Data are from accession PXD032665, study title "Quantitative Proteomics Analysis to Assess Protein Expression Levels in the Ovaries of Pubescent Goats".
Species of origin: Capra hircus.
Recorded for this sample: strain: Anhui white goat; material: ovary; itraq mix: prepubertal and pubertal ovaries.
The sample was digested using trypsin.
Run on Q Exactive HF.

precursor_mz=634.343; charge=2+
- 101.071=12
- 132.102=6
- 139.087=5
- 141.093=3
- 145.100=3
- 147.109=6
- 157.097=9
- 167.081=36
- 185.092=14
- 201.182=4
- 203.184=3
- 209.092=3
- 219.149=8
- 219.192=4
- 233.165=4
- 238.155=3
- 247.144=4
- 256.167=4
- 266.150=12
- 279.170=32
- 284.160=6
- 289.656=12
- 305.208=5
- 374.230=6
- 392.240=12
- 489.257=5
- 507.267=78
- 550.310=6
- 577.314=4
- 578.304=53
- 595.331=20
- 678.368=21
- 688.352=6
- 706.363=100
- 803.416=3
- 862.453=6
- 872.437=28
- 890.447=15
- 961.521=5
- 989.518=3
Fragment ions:
ion	m/z
y1	132.102
y2	279.170
b1	392.240
b2	507.267
b3	578.304
b4	706.363
b5	803.416
b6	890.447
b7	989.518
b2-H2O	489.257
b4-H2O	688.352
b6-H2O	872.437
a3	550.310
a4	678.368
a6	862.453
a7	961.521
PS-CO internal	157.097
PS-H2O internal	167.081
PS internal	185.092
VF-CO internal	219.149
VF internal	247.144
PSV-H2O internal	266.150
PSV internal	284.160
immonium Q	101.071
whole tag	305.208
Best match: [+304.2054]-SDAQPSVFL
ID confidence: 0.99
Modified residues: an iTRAQ 8-plex tag on the N-terminus
Formula: C50[13C]7H90N13[15N]O18
Theoretical neutral mass: 1266.6763 Da
Share of listed intensity explained: 85%
Bond coverage: 8 of 8
Protein match: Ig-like domain-containing protein (A0A8C2NQS3)
Observed mass: 1266.671 Da
Peptide ends: one end was not made by the enzyme
Residues whose order the peaks leave open: none